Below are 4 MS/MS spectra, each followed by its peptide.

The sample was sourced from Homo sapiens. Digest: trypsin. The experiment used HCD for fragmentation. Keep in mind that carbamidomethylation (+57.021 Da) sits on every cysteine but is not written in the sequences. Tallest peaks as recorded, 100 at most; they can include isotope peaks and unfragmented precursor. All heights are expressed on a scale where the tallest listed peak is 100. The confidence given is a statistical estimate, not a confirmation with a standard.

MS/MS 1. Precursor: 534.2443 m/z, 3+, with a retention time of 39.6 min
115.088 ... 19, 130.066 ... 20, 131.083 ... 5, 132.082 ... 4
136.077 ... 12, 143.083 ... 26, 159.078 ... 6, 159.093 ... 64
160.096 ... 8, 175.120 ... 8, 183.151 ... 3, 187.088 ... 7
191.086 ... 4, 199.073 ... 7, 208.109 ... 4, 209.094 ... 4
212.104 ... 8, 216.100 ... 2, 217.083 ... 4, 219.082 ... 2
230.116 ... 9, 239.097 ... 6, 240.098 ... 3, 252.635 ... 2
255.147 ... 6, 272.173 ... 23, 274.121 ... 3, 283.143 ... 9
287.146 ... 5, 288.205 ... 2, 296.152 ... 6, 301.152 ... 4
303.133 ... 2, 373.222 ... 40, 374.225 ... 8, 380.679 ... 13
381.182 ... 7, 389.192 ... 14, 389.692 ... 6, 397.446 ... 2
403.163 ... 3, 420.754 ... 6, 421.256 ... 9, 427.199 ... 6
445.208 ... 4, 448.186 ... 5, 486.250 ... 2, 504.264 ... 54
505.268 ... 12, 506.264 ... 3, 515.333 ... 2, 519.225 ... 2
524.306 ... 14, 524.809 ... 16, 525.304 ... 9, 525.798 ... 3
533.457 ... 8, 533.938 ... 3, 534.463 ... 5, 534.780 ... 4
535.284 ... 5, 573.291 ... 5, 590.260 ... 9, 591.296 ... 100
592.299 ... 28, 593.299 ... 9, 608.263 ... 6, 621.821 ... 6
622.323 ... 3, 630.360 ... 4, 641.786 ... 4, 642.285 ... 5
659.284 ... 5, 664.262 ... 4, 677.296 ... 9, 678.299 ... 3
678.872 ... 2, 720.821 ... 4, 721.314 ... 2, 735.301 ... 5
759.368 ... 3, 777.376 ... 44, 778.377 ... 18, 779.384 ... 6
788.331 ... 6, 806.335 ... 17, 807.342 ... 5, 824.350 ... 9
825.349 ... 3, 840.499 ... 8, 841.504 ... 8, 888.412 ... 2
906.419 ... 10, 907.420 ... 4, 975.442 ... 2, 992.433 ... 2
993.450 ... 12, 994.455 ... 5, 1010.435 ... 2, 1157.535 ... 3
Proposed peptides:
* AASAGSYSEWSMTPR [99%]
Protein match: Interleukin-22 receptor subunit alpha-2 (IL22RA2, Q969J5)
Protein positions: 137-151
Observed mass: 1599.711 Da
Marked peaks:
  175.120 y1+
  272.173 y2+
  373.222 y3+
  504.264 y4+
  252.635 y4++
  591.296 y5+
  296.152 y5++
  777.376 y6+
  389.192 y6++
  906.419 y7+
  993.450 y8+
  143.083 b2+
  230.116 b3+
  301.152 b4+
  445.208 b6+
  824.350 b9+
  1010.435 b10+
  255.147 y2-NH3+
  486.250 y4-H2O+
  573.291 y5-H2O+
  287.146 y5-H2O++
  759.368 y6-H2O+
  380.679 y6-NH3++
  888.412 y7-H2O+
  975.442 y8-H2O+
  641.786 y11-H2O++
  720.821 y13-H2O++
  212.104 b3-H2O+
  283.143 b4-H2O+
  427.199 b6-H2O+
  590.260 b7-H2O+
  677.296 b8-H2O+
  806.335 b9-H2O+
  115.088 a2+
  131.083 int(AS-CO)
  159.078 int(AS)
  191.086 int(SM-CO)
  199.073 int(SE-H2O)
  216.100 int(SAG)
  217.083 int(SE)
  219.082 int(SM)
  274.121 int(WS)
  303.133 int(SAGS)
  403.163 int(SEW)
  136.077 imm(Y)
  159.093 imm(W)
  160.096 imm(W) isotope
  374.225 y3+ isotope
  381.182 y6-NH3++ isotope
  389.692 y6++ isotope
  505.268 y4+ isotope
  592.299 y5+ isotope
  593.299 y5+ 2nd isotope
  642.285 y11-H2O++ isotope
  678.299 b8-H2O+ isotope
  778.377 y6+ isotope
  779.384 y6+ 2nd isotope
  807.342 b9-H2O+ isotope
  825.349 b9+ isotope
  907.420 y7+ isotope
  994.455 y8+ isotope

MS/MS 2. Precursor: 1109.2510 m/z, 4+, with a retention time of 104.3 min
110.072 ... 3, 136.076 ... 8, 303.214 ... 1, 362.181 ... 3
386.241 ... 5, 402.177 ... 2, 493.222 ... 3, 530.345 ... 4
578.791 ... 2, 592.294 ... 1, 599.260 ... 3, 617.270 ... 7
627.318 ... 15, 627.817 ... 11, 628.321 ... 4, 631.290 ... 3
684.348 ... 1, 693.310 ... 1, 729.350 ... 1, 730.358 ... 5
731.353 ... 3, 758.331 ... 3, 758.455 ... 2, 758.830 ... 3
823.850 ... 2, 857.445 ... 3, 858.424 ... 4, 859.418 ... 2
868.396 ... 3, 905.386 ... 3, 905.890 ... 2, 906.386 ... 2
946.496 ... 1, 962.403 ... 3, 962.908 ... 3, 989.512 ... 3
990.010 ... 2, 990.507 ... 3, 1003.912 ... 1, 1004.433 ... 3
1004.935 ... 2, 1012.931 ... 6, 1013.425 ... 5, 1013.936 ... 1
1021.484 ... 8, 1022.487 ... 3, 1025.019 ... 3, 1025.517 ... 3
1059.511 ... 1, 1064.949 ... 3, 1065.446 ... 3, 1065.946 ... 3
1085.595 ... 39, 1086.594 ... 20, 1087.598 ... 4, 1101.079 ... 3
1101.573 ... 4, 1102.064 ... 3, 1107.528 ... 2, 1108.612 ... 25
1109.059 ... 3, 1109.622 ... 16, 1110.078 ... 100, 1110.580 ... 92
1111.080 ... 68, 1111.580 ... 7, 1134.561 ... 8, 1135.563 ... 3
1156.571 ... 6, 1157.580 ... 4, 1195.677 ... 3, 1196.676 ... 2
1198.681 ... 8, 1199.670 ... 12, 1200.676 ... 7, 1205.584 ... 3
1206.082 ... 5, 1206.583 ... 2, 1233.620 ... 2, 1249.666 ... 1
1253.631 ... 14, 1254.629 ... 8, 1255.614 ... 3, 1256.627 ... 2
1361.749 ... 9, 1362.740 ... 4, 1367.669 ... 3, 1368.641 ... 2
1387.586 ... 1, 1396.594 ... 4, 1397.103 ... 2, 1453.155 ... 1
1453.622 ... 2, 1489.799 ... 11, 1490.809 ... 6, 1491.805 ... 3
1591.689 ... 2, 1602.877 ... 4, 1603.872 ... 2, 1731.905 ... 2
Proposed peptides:
* [Gln->pyro-Glu]-QIHMVHKPDDDTDMYNTPYTYNAGLYNPPYSAQSHPAAK [99%]
Protein match: Sorbin and SH3 domain-containing protein 2 (SORBS2, O94875)
Protein positions: 104-142
Observed mass: 4432.975 Da
Marked peaks:
  386.241 y4+
  1059.511 y10+
  1156.571 y11+
  578.791 y11++
  1253.631 y12+
  627.318 y12++
  1367.669 y13+
  684.348 y13++
  1205.584 y22++
  362.181 b3+
  493.222 b4+
  592.294 b5+
  729.350 b6+
  857.445 b7+
  758.331 b13++
  823.850 b14++
  905.386 b15++
  962.403 b16++
  1012.931 b17++
  1003.912 b17-H2O++
  1004.433 b17-NH3++
  1387.586 b24-NH3++
  110.072 imm(H)
  136.076 imm(Y)
  627.817 y12++ isotope
  628.321 y12++ 2nd isotope
  758.830 b13++ isotope
  905.890 b15++ isotope
  906.386 b15++ 2nd isotope
  962.908 b16++ isotope
  1004.935 b17-NH3++ isotope
  1013.425 b17++ isotope
  1013.936 b17++ 2nd isotope
  1157.580 y11+ isotope
  1206.082 y22++ isotope
  1206.583 y22++ 2nd isotope
  1254.629 y12+ isotope

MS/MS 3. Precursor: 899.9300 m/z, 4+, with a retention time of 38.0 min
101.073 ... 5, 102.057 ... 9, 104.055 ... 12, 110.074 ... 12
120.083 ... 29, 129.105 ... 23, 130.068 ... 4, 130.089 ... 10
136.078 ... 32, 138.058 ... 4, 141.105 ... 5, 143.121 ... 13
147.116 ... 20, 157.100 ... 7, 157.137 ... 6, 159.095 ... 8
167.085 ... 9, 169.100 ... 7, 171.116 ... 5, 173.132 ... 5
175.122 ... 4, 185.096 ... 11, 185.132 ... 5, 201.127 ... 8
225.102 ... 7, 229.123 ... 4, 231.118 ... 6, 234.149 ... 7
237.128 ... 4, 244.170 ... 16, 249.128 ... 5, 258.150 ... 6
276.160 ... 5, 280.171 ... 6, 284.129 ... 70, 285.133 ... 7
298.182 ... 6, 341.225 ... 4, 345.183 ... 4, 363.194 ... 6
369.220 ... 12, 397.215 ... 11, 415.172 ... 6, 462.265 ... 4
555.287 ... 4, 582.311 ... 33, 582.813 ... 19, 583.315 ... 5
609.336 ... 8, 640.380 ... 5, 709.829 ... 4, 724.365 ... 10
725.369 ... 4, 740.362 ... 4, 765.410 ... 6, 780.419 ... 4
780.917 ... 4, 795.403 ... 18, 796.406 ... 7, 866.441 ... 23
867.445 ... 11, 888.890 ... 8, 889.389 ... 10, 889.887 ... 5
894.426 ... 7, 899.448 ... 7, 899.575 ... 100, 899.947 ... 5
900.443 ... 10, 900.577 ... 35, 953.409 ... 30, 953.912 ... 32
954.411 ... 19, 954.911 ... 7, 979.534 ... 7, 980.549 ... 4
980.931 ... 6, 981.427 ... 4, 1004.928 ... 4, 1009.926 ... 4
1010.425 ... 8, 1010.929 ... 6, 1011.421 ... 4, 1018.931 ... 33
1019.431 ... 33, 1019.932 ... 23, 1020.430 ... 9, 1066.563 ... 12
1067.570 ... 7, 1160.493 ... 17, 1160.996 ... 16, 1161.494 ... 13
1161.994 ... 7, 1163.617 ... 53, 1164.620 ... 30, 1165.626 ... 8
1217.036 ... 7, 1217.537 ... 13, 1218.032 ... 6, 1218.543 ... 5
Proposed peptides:
* [Acetyl]-PLLEKSHCIAEVENDEMPADLPSLAADFVESK [90%]
Protein match: Albumin (ALB, P02768)
Protein positions: 306-337
Observed mass: 3595.691 Da
Marked peaks:
  147.116 y1+
  234.149 y2+
  363.194 y3+
  462.265 y4+
  609.336 y5+
  724.365 y6+
  795.403 y7+
  866.441 y8+
  979.534 y9+
  1066.563 y10+
  1163.617 y11+
  582.311 y11++
  780.419 y15++
  129.105 y1-H2O+
  130.089 y1-NH3+
  345.183 y3-H2O+
  899.947 p++++
  280.171 int(LPS-H2O)
  284.129 int(PAD)
  298.182 int(LPS)
  369.220 int(PSLA)
  397.215 int(PADL)
  415.172 int(MPAD)
  555.287 int(PSLAAD)
  102.057 imm(E)
  104.055 imm(M)
  110.074 imm(H)
  120.083 imm(F)
  285.133 int(PAD) isotope
  582.813 y11++ isotope
  583.315 y11++ 2nd isotope
  725.369 y6+ isotope
  780.917 y15++ isotope
  796.406 y7+ isotope
  867.445 y8+ isotope
  1067.570 y10+ isotope
  1164.620 y11+ isotope
  1165.626 y11+ 2nd isotope

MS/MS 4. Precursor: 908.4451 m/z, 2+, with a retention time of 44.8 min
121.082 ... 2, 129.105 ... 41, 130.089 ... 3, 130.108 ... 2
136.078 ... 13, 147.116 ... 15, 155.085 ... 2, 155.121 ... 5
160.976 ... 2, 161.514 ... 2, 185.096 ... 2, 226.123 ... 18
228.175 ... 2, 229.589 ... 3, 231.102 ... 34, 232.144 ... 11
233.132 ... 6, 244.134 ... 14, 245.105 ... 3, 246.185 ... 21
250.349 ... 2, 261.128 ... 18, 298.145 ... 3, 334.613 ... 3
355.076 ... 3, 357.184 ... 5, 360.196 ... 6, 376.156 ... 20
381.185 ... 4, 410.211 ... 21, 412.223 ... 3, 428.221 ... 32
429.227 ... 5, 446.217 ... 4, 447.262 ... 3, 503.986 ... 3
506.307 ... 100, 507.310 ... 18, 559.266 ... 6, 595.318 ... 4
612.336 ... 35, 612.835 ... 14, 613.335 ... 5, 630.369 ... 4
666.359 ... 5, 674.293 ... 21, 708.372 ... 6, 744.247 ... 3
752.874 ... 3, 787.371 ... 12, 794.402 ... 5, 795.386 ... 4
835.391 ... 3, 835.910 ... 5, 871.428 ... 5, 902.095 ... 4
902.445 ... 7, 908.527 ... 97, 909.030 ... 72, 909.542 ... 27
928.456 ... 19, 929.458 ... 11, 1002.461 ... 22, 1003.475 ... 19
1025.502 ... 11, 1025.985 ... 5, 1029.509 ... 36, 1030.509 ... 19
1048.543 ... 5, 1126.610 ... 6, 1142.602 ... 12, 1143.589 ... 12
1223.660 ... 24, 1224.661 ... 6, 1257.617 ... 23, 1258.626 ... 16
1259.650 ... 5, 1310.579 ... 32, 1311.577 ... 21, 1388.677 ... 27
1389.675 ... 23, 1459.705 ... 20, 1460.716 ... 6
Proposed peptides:
* N[Deamidated]LKAMDITGYSDPYVK [90%]
* NLKAMDITGYSDPYVK via the M+1 peak [5%]
The 1 Da shift has two readings: isotope or deamidation.
Protein match: Synaptotagmin-6 (SYT6, Q5T7P8)
Protein positions: 387-402
Observed mass: 1814.876 Da
Marked peaks for the leading candidate:
  147.116 y1+
  246.185 y2+
  506.307 y4+
  708.372 y6+
  871.428 y7+
  928.456 y8+
  1029.509 y9+
  1142.602 y10+
  1257.617 y11+
  1388.677 y12+
  1459.705 y13+
  794.402 y14++
  835.391 b15++
  129.105 y1-H2O+
  130.089 y1-NH3+
  228.175 y2-H2O+
  360.196 int(PYV)
  376.156 int(DPY)
  446.217 int(KAMD)
  136.078 imm(Y)
  130.108 y1-H2O+ isotope
  507.310 y4+ isotope
  929.458 y8+ isotope
  1030.509 y9+ isotope
  1258.626 y11+ isotope
  1389.675 y12+ isotope
  1460.716 y13+ isotope